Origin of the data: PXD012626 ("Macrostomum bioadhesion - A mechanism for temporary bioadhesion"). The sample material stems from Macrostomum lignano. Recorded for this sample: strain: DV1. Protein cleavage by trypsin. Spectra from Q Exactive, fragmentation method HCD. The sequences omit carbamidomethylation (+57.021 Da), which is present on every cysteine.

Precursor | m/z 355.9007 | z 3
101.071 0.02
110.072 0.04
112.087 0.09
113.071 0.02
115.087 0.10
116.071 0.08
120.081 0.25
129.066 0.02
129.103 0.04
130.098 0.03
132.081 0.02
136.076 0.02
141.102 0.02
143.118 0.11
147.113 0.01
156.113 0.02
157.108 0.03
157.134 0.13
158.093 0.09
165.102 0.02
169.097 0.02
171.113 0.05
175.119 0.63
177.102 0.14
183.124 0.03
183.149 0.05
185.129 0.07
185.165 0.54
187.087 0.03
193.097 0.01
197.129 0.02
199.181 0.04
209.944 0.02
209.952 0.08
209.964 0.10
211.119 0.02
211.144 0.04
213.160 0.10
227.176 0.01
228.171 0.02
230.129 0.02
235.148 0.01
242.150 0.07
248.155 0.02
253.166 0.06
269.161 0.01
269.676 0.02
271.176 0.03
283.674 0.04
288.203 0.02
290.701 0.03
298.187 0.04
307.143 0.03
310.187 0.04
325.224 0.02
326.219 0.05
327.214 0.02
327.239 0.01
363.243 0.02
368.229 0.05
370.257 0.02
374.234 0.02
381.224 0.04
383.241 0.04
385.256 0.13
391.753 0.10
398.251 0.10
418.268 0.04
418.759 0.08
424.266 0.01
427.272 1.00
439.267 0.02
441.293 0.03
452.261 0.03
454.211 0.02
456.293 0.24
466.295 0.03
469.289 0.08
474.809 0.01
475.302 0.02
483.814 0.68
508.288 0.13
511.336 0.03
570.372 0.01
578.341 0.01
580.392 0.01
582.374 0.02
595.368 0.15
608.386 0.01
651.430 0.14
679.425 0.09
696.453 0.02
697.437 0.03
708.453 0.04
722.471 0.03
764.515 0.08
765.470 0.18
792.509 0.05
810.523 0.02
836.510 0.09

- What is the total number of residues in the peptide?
  The peptide has 10 residues.

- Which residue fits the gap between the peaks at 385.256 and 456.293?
  Observed difference: 71.037. Matching residue: alanine (A). Residue mass: 71.037.

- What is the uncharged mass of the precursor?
  From (m/z − 1.00728) × 3 we get 1064.680 Da.

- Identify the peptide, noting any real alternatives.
    VLAGLRAPLR 99%

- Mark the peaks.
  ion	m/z
int(AG-28)	101.07
R-17 immonium	112.09
int(AG)	129.07
int(AP-28)	141.10
int(GL-28)	143.12
y1-18	157.11
int(LA-28)	157.13
y1-17	158.09
int(AP)	169.10
int(GL)	171.11
y1	175.12
int(PL-28)	183.15
int(LA)	185.13
a2	185.17
int(PL)	211.14
b2	213.16
int(LAG)	242.15
y2-17	271.18
y2	288.20
y5-17^2+	298.19
int(GLR)	327.21
y6^2+	363.24
y3-17	368.23
y7-17^2+	383.24
y3	385.26
y7^2+	391.75
int(AGLR)	398.25
y8-17^2+	418.76
y8^2+	427.27
y4-17	439.27
y4	456.29
y9-17^2+	475.30
y9^2+	483.81
y5-17	595.37
y6-17	708.45
y7-17	765.47
y8-17	836.51

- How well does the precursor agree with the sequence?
  The m/z should be 355.9012 in theory, so the error is -1.5 ppm.